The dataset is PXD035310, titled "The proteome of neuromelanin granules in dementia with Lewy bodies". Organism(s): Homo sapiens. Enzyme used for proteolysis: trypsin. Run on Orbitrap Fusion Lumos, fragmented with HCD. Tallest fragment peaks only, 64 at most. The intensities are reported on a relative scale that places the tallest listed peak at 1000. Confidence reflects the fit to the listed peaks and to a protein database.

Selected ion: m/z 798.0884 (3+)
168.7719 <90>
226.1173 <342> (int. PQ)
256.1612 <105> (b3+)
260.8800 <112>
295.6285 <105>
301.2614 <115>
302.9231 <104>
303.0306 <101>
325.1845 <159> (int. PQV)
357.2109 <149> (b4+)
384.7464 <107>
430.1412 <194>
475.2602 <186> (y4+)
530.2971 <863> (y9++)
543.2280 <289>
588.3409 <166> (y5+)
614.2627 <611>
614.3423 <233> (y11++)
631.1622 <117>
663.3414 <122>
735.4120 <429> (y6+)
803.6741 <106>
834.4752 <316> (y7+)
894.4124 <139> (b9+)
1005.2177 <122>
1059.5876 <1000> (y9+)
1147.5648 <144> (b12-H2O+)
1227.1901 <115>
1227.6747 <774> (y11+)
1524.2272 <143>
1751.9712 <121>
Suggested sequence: AAITFSTDSLSAPAPQVFLQATR, probability 90%
Mods: none; Molecular formula: C107H170N28O34; Mass error: -0.0 ppm; Matched intensity: 65%; Backbone bonds with an ion: 9 of 22; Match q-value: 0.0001; Protein's organism: Homo sapiens; Neutral mass: 2391.243 Da; Stretches of unproven order: A1-I3, F5-S9, L10-A12, P13-A14, P15-Q16, Q20-R23